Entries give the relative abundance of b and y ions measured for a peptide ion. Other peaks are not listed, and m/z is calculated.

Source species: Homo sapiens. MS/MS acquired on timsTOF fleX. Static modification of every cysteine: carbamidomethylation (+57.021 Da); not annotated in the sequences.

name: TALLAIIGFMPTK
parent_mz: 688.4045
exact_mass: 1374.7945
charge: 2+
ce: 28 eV
peaks:
- Mz: 286.176
  I: 67
  ion: "b3"
- Mz: 345.213
  I: 67
  ion: "y3"
- Mz: 399.260
  I: 98
  ion: "b4"
- Mz: 470.297
  I: 76
  ion: "b5"
- Mz: 476.254
  I: 93
  ion: "y4"
- Mz: 583.381
  I: 25
  ion: "b6"
- Mz: 623.322
  I: 24
  ion: "y5"
- Mz: 680.344
  I: 90
  ion: "y6"
- Mz: 696.465
  I: 75
  ion: "b7"
- Mz: 753.487
  I: 77
  ion: "b8"
- Mz: 793.428
  I: 100
  ion: "y7"
- Mz: 900.555
  I: 59
  ion: "b9"
- Mz: 906.512
  I: 72
  ion: "y8"
- Mz: 977.549
  I: 84
  ion: "y9"
- Mz: 1031.596
  I: 54
  ion: "b10"
- Mz: 1090.633
  I: 82
  ion: "y10"
- Mz: 1203.717
  I: 60
  ion: "y11"

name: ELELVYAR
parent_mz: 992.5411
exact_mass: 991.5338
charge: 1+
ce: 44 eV
peaks:
- Mz: 243.134
  I: 87
  ion: "b2"
- Mz: 372.177
  I: 21
  ion: "b3"
- Mz: 621.372
  I: 100
  ion: "y5"
- Mz: 747.392
  I: 68
  ion: "b6"
- Mz: 863.499
  I: 9
  ion: "y7"

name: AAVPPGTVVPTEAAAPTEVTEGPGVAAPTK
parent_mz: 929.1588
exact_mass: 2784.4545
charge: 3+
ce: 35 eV
peaks:
- Mz: 242.150
  I: 32
  ion: "b3"
- Mz: 339.203
  I: 20
  ion: "b4"
- Mz: 345.213
  I: 52
  ion: "y3"
- Mz: 399.229
  I: 38
  ion: "y9++"
- Mz: 416.250
  I: 6
  ion: "y4"
- Mz: 487.287
  I: 84
  ion: "y5"
- Mz: 493.277
  I: 14
  ion: "b6"
- Mz: 563.809
  I: 40
  ion: "y12++"
- Mz: 586.356
  I: 16
  ion: "y6"
- Mz: 693.393
  I: 38
  ion: "b8"
- Mz: 727.380
  I: 80
  ion: "y15++"
- Mz: 740.430
  I: 42
  ion: "y8"
- Mz: 792.461
  I: 36
  ion: "b9"
- Mz: 797.452
  I: 100
  ion: "y9"
- Mz: 898.457
  I: 43
  ion: "y19++"
- Mz: 926.494
  I: 58
  ion: "y10"
- Mz: 990.562
  I: 6
  ion: "b11"
- Mz: 1027.542
  I: 31
  ion: "y11"
- Mz: 1047.042
  I: 26
  ion: "y22++"
- Mz: 1119.604
  I: 11
  ion: "b12"
- Mz: 1126.610
  I: 12
  ion: "y12"
- Mz: 1190.642
  I: 6
  ion: "b13"
- Mz: 1224.137
  I: 24
  ion: "y26++"
- Mz: 1255.653
  I: 34
  ion: "y13"
- Mz: 1261.679
  I: 39
  ion: "b14"
- Mz: 1332.716
  I: 33
  ion: "b15"
- Mz: 1453.753
  I: 42
  ion: "y15"
- Mz: 1659.859
  I: 14
  ion: "b18"

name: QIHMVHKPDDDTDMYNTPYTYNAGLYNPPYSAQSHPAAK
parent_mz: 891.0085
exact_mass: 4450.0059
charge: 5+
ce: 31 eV
peaks:
- Mz: 386.240
  I: 51
  ion: "y4"
- Mz: 627.317
  I: 98
  ion: "y12++"
- Mz: 765.870
  I: 79
  ion: "y14++"
- Mz: 809.426
  I: 51
  ion: "y8"
- Mz: 850.923
  I: 100
  ion: "y16++"
- Mz: 874.472
  I: 10
  ion: "b7"
- Mz: 886.442
  I: 58
  ion: "y17++"
- Mz: 970.917
  I: 51
  ion: "b16++"
- Mz: 1021.441
  I: 58
  ion: "b17++"
- Mz: 1205.577
  I: 79
  ion: "y22++"
- Mz: 1253.627
  I: 46
  ion: "y12"
- Mz: 1404.605
  I: 21
  ion: "b24++"

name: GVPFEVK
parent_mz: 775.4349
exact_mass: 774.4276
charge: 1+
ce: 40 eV
peaks:
- Mz: 246.181
  I: 57
  ion: "y2"
- Mz: 375.224
  I: 20
  ion: "y3"
- Mz: 522.292
  I: 35
  ion: "y4"
- Mz: 530.261
  I: 62
  ion: "b5"
- Mz: 619.345
  I: 100
  ion: "y5"
- Mz: 629.329
  I: 53
  ion: "b6"

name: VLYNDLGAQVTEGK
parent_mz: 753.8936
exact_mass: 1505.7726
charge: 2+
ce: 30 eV
peaks:
- Mz: 333.177
  I: 26
  ion: "y3"
- Mz: 434.225
  I: 85
  ion: "y4"
- Mz: 490.266
  I: 81
  ion: "b4"
- Mz: 533.293
  I: 38
  ion: "y5"
- Mz: 605.293
  I: 60
  ion: "b5"
- Mz: 718.377
  I: 62
  ion: "b6"
- Mz: 732.389
  I: 40
  ion: "y7"
- Mz: 775.398
  I: 61
  ion: "b7"
- Mz: 789.410
  I: 100
  ion: "y8"
- Mz: 846.436
  I: 53
  ion: "b8"
- Mz: 902.494
  I: 50
  ion: "y9"
- Mz: 974.494
  I: 53
  ion: "b9"
- Mz: 1017.521
  I: 42
  ion: "y10"
- Mz: 1131.564
  I: 33
  ion: "y11"
- Mz: 1174.610
  I: 28
  ion: "b11"
- Mz: 1294.627
  I: 49
  ion: "y12"
- Mz: 1303.653
  I: 15
  ion: "b12"

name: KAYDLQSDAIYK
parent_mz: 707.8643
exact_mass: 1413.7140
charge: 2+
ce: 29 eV
peaks:
- Mz: 310.176
  I: 49
  ion: "y2"
- Mz: 591.314
  I: 52
  ion: "b5"
- Mz: 609.324
  I: 49
  ion: "y5"
- Mz: 719.372
  I: 100
  ion: "b6"
- Mz: 921.431
  I: 11
  ion: "b8"
- Mz: 937.499
  I: 66
  ion: "y8"
- Mz: 992.468
  I: 52
  ion: "b9"
- Mz: 1105.552
  I: 41
  ion: "b10"
- Mz: 1215.589
  I: 63
  ion: "y10"
- Mz: 1286.626
  I: 47
  ion: "y11"